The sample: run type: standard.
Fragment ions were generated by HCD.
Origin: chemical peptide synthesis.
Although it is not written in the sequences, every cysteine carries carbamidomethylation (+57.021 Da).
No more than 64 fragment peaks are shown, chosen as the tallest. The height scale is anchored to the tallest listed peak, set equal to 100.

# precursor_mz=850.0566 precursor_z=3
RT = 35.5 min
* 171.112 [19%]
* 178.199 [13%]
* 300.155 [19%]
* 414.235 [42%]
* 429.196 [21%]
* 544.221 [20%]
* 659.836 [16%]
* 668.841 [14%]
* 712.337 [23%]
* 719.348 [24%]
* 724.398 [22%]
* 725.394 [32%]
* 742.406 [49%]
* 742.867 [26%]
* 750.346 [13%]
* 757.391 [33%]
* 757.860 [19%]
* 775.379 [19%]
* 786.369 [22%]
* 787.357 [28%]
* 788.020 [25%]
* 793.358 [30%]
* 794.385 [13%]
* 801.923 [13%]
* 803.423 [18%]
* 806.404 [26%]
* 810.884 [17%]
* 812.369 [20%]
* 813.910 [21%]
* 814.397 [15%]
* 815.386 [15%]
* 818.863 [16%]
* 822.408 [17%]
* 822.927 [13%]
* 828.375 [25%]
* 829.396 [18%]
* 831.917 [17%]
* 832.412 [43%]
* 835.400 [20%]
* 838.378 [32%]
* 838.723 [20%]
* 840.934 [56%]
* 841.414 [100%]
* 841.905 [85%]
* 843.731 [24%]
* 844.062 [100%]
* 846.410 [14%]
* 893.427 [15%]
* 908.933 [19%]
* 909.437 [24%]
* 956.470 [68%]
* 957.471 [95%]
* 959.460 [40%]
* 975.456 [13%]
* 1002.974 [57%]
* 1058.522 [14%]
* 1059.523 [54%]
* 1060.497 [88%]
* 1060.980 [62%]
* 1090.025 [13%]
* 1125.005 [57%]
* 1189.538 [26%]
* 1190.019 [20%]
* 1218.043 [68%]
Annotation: 844.062 -> precursor-H2O+++ | 1060.497 -> y(18)++ | 1218.043 -> y(21)++ | 1002.974 -> y(17)++ | 1125.005 -> y(19)++ | 959.460 -> y(16)++ | 793.358 -> y(20)+++ | 1189.538 -> y(20)++ | 909.437 -> y(15)++ isotope | 429.196 -> b(4) | 544.221 -> b(5) | 908.933 -> y(15)++ | 300.155 -> b(3) | 171.112 -> b(2) | 750.346 -> y(19)+++
Peptide: IGEEDSTDDEDGLLEEHKEFLK, 0.90
Error: -0.8 ppm | Cleavages seen: 7 of 21 | Residues the ladder does not order: D8-K22